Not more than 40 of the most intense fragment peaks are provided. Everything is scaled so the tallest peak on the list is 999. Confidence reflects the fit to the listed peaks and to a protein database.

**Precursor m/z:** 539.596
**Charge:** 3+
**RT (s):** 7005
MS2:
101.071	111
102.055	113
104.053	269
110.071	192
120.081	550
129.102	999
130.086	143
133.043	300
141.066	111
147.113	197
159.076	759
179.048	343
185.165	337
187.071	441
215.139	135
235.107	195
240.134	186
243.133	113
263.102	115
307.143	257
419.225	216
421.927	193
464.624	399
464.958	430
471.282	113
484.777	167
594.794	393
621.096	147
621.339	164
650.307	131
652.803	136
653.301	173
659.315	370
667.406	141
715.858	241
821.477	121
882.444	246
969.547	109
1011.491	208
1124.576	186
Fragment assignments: 102.06 -> Imm-E, 133.04 -> Imm-C(cam), 159.08 -> a2, 179.05 -> y1, 187.07 -> b2, 307.14 -> y2, 594.79 -> y9^2, 650.31 -> y10-H2O^2, 659.32 -> y10^2, 715.86 -> y11^2
Peptide call: DALELRPAEWEKC[Carbamidomethyl] 0.90
Mods: carbamidomethylation on C13; Chemical formula: C70H109N19O23S; Explained intensity: 33%; Backbone bonds with an ion: 5 of 12; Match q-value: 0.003; Measured neutral mass: 1615.766 Da; Specificity: one end was not made by the enzyme; Order taken from the database: D1-A2, L5-E11

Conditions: Taxonomy: Homo sapiens. Recorded for this sample: material: brain; extract: sarkosyl-insoluble fraction; method: label-free LC-MS/MS, Q Exactive Plus. Enzymatic digestion was performed using trypsin. The data were collected using HCD fragmentation.